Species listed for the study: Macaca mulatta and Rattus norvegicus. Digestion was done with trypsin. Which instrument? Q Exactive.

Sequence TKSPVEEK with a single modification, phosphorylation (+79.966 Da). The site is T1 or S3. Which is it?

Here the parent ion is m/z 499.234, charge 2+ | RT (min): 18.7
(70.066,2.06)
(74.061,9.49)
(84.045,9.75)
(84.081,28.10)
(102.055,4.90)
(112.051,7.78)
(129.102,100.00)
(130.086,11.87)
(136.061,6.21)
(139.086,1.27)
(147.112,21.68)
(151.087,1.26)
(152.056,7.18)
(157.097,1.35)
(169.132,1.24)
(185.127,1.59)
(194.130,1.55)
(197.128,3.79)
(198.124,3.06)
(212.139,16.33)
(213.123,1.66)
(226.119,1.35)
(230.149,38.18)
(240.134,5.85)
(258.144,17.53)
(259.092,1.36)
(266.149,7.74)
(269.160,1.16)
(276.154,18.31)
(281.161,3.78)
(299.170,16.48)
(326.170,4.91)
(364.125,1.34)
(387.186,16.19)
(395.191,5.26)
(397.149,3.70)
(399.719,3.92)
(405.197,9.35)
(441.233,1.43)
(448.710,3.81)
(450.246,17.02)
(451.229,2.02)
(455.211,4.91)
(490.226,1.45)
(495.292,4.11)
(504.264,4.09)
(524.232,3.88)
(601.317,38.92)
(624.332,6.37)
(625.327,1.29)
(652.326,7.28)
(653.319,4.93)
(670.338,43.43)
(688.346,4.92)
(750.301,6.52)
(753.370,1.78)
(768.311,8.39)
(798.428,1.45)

S3 accounts for b2 at 230.149, y7²⁺ at 448.710 and y6 at 768.311, which T1 cannot do. The peptide is TKS(ph)PVEEK, with the modification on S3.

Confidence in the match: secure
Matched peaks:
129.102 y1-H2O
670.338 y6-H3PO4
601.317 y5
230.149 b2
84.081 immonium K-NH3
147.112 y1
276.154 y2
258.144 y2-H2O
450.246 prec-H3PO4²⁺
299.170 b3-H3PO4
212.139 b2-H2O
387.186 y3-H2O
130.086 y1-NH3
84.045 immonium E-H2O
74.061 a1
405.197 y3
768.311 y6
750.301 y6-H2O
624.332 b6-H3PO4
455.211 internal PVEE
326.170 internal PVE
102.055 immonium E
495.292 b5-H3PO4
504.264 y4
399.719 y7-H3PO4²⁺
448.710 y7²⁺
197.128 internal PV
397.149 b3
70.066 immonium P
753.370 b7-H3PO4
213.123 b2-NH3
798.428 y7-H3PO4
490.226 prec-H2O²⁺
259.092 internal EE
364.125 internal S(ph)PV
169.132 internal PV-CO